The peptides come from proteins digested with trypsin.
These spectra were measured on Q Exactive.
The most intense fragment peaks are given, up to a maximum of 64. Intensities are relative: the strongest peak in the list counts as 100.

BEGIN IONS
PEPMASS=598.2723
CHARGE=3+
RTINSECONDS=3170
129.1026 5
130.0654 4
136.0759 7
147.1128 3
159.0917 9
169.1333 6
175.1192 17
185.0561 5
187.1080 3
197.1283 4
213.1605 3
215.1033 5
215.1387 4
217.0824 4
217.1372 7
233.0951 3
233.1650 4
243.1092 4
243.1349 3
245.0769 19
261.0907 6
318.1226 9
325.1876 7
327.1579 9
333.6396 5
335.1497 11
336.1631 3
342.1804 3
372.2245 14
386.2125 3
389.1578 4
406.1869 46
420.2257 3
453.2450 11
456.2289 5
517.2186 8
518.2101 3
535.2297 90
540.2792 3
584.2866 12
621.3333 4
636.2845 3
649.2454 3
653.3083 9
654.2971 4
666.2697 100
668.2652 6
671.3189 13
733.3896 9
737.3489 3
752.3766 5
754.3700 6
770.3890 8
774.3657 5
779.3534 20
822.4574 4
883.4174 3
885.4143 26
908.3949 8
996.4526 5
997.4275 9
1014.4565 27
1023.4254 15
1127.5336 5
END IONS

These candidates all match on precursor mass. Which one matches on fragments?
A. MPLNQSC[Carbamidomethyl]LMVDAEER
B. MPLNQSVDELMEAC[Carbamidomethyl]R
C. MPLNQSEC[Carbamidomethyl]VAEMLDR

B, which is MPLNQSVDELMEAC[Carbamidomethyl]R.

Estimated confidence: 95%
Labelled peaks:
mz,ion
175.1192,y1
335.1497,y2
406.1869,y3
535.2297,y4
666.2697,y5
333.6396,y5^2+
779.3534,y6
908.3949,y7
1023.4254,y8
456.2289,b4
584.2866,b5
671.3189,b6
770.3890,b7
885.4143,b8
1014.4565,b9
1127.5336,b10
318.1226,y2-NH3
389.1578,y3-NH3
517.2186,y4-H2O
649.2454,y5-NH3
653.3083,b6-H2O
654.2971,b6-NH3
752.3766,b7-H2O
996.4526,b9-H2O
997.4275,b9-NH3
187.1080,SV internal
215.1033,VD internal
215.1387,EL-CO internal
217.0824,DE-CO internal
233.0951,ME-CO internal
243.1092,NQ internal
243.1349,EL internal
245.0769,DE internal
261.0907,ME internal
325.1876,PLN internal
453.2450,PLNQ internal
540.2792,PLNQS internal